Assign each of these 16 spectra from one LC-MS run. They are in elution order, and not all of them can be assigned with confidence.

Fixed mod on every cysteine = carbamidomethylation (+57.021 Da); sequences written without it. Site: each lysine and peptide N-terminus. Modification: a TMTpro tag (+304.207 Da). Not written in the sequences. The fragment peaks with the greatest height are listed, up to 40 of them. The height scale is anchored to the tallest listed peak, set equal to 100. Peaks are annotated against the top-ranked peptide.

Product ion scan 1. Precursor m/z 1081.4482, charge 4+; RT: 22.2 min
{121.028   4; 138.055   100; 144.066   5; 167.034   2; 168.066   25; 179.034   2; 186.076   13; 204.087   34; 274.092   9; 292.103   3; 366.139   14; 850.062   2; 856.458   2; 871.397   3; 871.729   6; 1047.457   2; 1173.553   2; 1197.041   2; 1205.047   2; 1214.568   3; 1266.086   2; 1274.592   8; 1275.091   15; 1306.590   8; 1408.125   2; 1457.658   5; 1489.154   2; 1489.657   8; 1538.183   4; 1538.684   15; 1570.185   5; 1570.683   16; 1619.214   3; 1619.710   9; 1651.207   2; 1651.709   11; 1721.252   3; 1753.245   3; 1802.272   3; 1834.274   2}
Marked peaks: nothing assigned
ID: no confident match

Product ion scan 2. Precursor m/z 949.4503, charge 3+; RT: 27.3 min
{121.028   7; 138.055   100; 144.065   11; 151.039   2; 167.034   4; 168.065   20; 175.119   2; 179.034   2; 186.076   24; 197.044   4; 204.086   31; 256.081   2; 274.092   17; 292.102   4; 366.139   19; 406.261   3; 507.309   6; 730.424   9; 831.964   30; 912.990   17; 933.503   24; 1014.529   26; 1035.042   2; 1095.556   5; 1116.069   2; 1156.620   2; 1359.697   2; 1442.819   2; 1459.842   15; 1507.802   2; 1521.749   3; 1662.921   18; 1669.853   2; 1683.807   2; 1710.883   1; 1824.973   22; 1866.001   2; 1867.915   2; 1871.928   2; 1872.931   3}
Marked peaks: nothing assigned
ID: no reliable match

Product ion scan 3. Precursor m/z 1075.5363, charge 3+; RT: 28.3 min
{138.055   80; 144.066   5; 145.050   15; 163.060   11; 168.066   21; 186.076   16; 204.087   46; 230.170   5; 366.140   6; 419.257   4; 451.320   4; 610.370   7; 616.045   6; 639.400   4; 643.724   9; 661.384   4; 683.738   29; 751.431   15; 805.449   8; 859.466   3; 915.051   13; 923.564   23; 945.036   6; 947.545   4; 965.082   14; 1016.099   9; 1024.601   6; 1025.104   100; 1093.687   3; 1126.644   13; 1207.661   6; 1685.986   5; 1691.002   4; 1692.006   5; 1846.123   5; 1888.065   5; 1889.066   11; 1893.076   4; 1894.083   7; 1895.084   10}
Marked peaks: 138.055 HexNAc fragment oxonium; 144.066 HexNAc fragment oxonium; 168.066 HexNAc-2H2O oxonium; 186.076 HexNAc-H2O oxonium; 204.087 HexNAc oxonium; 366.140 HexHexNAc oxonium; 419.257 b1; 451.320 y1; 616.045 Y0^3; 639.400 y3; 661.384 b3; 683.738 Y1^3; 751.431 Y2^3; 805.449 Y3^3; 859.466 Y4^3; 923.564 Y0^2; 1025.104 Y1^2; 1093.687 b4; 1126.644 Y2^2; 1207.661 Y3^2; 1846.123 Y0
ID: NLEKN(+1378.48)STK
Match probability: 90%
Other candidates: none

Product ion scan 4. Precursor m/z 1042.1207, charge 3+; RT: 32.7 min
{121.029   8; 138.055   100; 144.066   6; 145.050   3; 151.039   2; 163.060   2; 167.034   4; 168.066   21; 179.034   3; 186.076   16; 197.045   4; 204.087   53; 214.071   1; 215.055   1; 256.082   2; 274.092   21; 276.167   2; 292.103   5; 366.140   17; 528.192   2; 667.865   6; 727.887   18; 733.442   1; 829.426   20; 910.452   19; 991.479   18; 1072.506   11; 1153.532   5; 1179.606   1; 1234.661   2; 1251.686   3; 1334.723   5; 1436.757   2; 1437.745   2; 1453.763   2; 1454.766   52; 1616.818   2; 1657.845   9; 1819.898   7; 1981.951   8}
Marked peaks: 138.055 HexNAc fragment oxonium; 144.066 HexNAc fragment oxonium; 168.066 HexNAc-2H2O oxonium; 186.076 HexNAc-H2O oxonium; 204.087 HexNAc oxonium; 274.092 NeuAc-H2O oxonium; 276.167 y2; 292.103 NeuAc oxonium; 366.140 HexHexNAc oxonium; 528.192 Hex2HexNAc oxonium; 727.887 Y1^2; 733.442 b4; 829.426 Y2^2; 910.452 Y3^2; 991.479 Y4^2; 1072.506 Y5^2; 1251.686 Y0; 1454.766 Y1; 1657.845 Y2; 1819.898 Y3; 1981.951 Y4
ID: SELVN(+1872.65)ETR
Match probability: 90%
Other candidates: none

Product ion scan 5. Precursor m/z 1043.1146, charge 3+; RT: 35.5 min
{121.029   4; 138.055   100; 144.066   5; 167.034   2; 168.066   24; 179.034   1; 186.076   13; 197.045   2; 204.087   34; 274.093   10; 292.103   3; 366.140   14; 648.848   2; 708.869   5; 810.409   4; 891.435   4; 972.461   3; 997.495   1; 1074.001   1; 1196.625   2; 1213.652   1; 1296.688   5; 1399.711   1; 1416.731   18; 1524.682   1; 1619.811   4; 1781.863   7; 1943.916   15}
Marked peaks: nothing assigned
ID: unknown

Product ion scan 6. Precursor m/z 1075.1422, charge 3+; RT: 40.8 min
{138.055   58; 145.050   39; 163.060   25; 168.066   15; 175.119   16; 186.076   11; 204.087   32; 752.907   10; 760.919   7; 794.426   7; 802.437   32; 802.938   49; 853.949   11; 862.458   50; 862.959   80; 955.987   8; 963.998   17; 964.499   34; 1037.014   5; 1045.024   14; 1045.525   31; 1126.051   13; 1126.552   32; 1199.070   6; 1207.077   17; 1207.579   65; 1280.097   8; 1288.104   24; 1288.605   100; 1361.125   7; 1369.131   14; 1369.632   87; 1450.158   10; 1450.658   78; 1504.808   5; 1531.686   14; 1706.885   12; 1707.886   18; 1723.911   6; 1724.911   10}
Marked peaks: nothing assigned
ID: no confident match

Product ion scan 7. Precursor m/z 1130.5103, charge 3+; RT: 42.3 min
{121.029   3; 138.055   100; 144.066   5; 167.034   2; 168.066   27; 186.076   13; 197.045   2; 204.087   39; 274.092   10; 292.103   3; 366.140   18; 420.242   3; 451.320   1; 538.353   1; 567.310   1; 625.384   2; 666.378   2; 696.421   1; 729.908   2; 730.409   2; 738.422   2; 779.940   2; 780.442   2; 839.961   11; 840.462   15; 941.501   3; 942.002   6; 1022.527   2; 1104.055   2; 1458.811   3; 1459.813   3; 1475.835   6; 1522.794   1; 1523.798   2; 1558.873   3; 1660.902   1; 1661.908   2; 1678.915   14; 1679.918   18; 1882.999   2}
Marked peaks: 138.055 HexNAc fragment oxonium; 144.066 HexNAc fragment oxonium; 168.066 HexNAc-2H2O oxonium; 186.076 HexNAc-H2O oxonium; 204.087 HexNAc oxonium; 274.092 NeuAc-H2O oxonium; 292.103 NeuAc oxonium; 366.140 HexHexNAc oxonium; 420.242 b1; 451.320 y1; 538.353 y2; 567.310 b2; 625.384 y3; 666.378 b3; 696.421 y4; 738.422 Y0^2; 839.961 Y1^2; 840.462 Y1^2+i; 941.501 Y2^2; 942.002 Y2^2+i; 1022.527 Y3^2; 1475.835 Y0; 1678.915 Y1; 1679.918 Y1+i
ID: DFVN(+1913.68)ASSK
Match probability: 90%
Other candidates: none

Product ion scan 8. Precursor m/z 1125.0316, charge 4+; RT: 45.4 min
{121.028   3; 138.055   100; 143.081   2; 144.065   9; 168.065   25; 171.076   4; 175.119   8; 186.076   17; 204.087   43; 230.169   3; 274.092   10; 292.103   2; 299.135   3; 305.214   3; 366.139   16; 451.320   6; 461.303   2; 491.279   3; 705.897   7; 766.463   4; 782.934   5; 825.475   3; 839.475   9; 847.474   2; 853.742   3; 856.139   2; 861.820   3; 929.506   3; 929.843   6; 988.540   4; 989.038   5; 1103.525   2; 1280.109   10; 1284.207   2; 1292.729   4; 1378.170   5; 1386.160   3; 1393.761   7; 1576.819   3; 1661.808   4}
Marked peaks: nothing assigned
ID: none found

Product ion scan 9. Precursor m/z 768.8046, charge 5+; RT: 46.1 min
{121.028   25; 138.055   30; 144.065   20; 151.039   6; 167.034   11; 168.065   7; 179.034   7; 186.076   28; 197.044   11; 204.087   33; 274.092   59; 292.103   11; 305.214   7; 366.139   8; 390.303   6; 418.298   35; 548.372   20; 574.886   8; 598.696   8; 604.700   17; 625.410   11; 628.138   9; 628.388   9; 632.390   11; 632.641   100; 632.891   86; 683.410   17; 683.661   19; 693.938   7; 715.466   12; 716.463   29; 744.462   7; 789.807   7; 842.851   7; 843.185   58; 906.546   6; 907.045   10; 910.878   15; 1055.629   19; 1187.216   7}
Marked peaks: 138.055 HexNAc fragment oxonium; 144.065 HexNAc fragment oxonium; 168.065 HexNAc-2H2O oxonium; 186.076 HexNAc-H2O oxonium; 204.087 HexNAc oxonium; 274.092 NeuAc-H2O oxonium; 292.103 NeuAc oxonium; 305.214 cleaved tag; 366.139 HexHexNAc oxonium; 390.303 a1; 418.298 b1; 548.372 y2; 574.886 y5^2; 604.700 b11^3; 625.410 y6^2; 632.641 Y0^4; 632.891 Y0^4+i; 683.410 Y1^4; 683.661 Y1^4+i; 693.938 y7^2; 715.466 b4; 716.463 y4; 744.462 y8^2; 843.185 Y0^3; 906.546 b11^2; 907.045 y11^2; 910.878 Y1^3; 1055.629 y14^2
ID: IPLSPEVTHTKPAPK, carrying O-linked sugar of composition HexNAc2Hex2NeuAc2 (+1312.455 Da) at an undetermined site
Match probability: 90%
Other candidates: none

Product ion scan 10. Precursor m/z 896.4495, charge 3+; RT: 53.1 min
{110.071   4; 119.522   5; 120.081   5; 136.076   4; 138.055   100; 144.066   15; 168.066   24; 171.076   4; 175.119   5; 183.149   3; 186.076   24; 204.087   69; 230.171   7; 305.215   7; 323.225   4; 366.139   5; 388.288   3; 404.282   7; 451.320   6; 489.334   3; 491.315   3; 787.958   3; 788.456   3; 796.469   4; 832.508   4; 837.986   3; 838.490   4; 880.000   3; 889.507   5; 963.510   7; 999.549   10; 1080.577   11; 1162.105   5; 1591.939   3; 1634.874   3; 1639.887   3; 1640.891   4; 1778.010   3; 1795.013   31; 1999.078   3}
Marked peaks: 138.055 HexNAc fragment oxonium; 144.066 HexNAc fragment oxonium; 168.066 HexNAc-2H2O oxonium; 175.119 y1; 186.076 HexNAc-H2O oxonium; 204.087 HexNAc oxonium; 305.215 cleaved tag; 366.139 HexHexNAc oxonium; 404.282 b1; 491.315 b2; 796.469 Y0^2; 832.508 b5; 999.549 Y2^2; 1080.577 Y3^2; 1591.939 Y0; 1795.013 Y1
ID: VSLLDN(+1095.40)GTLTVR
Match probability: 90%
Other candidates: none

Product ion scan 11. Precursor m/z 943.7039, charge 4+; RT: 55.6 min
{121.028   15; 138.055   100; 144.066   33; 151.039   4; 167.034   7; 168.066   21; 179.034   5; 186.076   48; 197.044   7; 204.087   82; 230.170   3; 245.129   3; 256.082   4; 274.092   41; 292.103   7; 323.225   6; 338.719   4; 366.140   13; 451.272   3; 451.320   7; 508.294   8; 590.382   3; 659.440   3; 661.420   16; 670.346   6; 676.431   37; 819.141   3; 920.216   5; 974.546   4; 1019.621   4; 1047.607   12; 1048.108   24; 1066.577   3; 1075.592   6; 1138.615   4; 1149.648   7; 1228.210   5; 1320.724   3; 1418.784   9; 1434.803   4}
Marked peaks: 138.055 HexNAc fragment oxonium; 144.066 HexNAc fragment oxonium; 168.066 HexNAc-2H2O oxonium; 186.076 HexNAc-H2O oxonium; 204.087 HexNAc oxonium; 245.129 int. PF; 274.092 NeuAc-H2O oxonium; 292.103 NeuAc oxonium; 338.719 y3^2; 366.140 HexHexNAc oxonium; 451.320 y1; 590.382 b3; 661.420 b4; 676.431 y3; 974.546 b7; 1019.621 y6; 1047.607 Y0^2; 1048.108 Y0^2+i; 1075.592 b8; 1418.784 b11
ID: ATLAPSETPFVPQK and O-linked sugar of composition HexNAc3Hex3NeuAc2 (+1677.587 Da), position not fixed by the fragments
Match probability: 90%
Other candidates: none

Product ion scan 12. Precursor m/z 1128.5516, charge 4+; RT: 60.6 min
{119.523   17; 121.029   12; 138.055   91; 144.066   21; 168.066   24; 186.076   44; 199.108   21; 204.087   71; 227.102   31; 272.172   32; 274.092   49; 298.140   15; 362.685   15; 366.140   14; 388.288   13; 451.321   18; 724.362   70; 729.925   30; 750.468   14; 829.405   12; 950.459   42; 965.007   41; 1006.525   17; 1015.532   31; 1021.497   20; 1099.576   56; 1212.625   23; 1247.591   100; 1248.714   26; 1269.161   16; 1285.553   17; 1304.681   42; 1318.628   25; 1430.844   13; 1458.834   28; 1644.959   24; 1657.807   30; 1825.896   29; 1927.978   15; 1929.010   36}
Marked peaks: nothing assigned
ID: no confident match

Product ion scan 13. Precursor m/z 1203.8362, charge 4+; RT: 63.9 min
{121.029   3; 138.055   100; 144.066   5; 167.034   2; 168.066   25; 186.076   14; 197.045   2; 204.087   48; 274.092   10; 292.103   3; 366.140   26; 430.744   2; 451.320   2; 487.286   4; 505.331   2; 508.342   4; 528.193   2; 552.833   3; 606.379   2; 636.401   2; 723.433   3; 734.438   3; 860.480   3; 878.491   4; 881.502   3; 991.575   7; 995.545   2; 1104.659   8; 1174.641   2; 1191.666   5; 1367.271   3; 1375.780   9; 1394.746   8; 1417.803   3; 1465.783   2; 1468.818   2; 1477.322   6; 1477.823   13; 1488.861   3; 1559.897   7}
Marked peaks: nothing assigned
ID: none found

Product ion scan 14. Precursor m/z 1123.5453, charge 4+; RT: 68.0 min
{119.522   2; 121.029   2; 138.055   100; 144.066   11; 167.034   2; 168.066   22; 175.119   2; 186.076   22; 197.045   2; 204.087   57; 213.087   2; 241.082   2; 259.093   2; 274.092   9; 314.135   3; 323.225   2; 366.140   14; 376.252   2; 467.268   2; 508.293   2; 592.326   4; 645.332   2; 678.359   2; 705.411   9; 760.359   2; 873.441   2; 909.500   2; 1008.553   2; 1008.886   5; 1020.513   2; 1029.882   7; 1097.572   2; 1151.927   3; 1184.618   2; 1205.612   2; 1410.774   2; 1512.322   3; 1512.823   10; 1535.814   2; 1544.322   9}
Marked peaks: 138.055 HexNAc fragment oxonium; 144.066 HexNAc fragment oxonium; 168.066 HexNAc-2H2O oxonium; 175.119 y1; 186.076 HexNAc-H2O oxonium; 204.087 HexNAc oxonium; 366.140 HexHexNAc oxonium; 376.252 b1; 678.359 y6; 909.500 b5; 1029.882 Y1^3; 1097.572 Y2^3; 1184.618 b7; 1205.612 Y4^3; 1544.322 Y1^2
ID: AYIQEFQEFSKNISVM(+15.99)LGR carrying about 1607 Da of N-glycan of unsettled composition
Match probability: 90%
Other candidates: none

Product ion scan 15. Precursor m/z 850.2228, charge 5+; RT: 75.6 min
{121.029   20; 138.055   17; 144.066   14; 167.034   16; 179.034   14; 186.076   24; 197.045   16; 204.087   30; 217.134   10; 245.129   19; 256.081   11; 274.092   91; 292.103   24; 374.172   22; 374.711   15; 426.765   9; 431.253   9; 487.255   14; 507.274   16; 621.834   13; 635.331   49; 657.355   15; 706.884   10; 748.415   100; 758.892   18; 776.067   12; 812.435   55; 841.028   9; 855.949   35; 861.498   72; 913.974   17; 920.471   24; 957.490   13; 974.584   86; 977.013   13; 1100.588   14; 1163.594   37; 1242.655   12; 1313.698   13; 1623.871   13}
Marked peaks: 138.055 HexNAc fragment oxonium; 144.066 HexNAc fragment oxonium; 186.076 HexNAc-H2O oxonium; 204.087 HexNAc oxonium; 217.134 int. PF-CO; 245.129 int. PF; 274.092 NeuAc-H2O oxonium; 292.103 NeuAc oxonium; 374.172 int. PFE; 426.765 y5^2; 487.255 int. LPFE; 507.274 b2; 621.834 y9^2; 635.331 b3; 657.355 y10^2; 706.884 y11^2; 748.415 b4; 776.067 y19^3; 812.435 y13^2; 855.949 y14^2; 861.498 b5; 920.471 y15^2; 974.584 b6; 977.013 y16^2; 1100.588 Y0^3; 1163.594 y19^2; 1242.655 y9; 1313.698 y10; 1623.871 y13
ID: SDQLILPFELESPNVATSSDSGTRK with O-linked sugar of composition HexNAc1Hex1NeuAc2 (+947.323 Da); the site is not settled
Match probability: 90%
Other candidates: none

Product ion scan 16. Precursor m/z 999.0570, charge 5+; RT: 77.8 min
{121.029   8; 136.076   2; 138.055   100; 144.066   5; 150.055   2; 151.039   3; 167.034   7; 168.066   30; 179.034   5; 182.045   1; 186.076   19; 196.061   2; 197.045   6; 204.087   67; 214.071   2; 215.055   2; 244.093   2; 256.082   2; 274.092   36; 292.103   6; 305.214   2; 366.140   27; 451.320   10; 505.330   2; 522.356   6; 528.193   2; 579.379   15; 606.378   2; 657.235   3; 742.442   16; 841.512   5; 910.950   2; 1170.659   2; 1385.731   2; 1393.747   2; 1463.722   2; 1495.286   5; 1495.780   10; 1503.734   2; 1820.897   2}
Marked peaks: 136.076 immonium Y; 138.055 HexNAc fragment oxonium; 144.066 HexNAc fragment oxonium; 168.066 HexNAc-2H2O oxonium; 186.076 HexNAc-H2O oxonium; 204.087 HexNAc oxonium; 244.093 int. NE; 274.092 NeuAc-H2O oxonium; 292.103 NeuAc oxonium; 305.214 cleaved tag; 366.140 HexHexNAc oxonium; 451.320 y1; 505.330 b2; 522.356 y2; 528.193 Hex2HexNAc oxonium; 579.379 y3; 606.378 b3; 657.235 HexHexNAcNeuAc oxonium; 742.442 y4; 841.512 y5; 1170.659 y8; 1393.747 Y0^2; 1495.286 Y1^2; 1495.780 Y1^2+i; 1503.734 b10
ID: SLTFN(+2204.77)ETYQDISELVYGAK
Match probability: 90%
Other candidates: none

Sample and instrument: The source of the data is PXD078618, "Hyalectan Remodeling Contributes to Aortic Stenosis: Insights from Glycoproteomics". Material from Homo sapiens was analysed. Conditions of this sample: material: aortic valve leaflet; extract: guanidine HCl extract, glycopeptide enriched (HILIC-Z); multiplexed groups: control valve, noncalcified and calcified regions of diseased valve, pooled reference. The peptides come from proteins digested with trypsin. Fragment spectra were generated by HCD and measured on Orbitrap Ascend.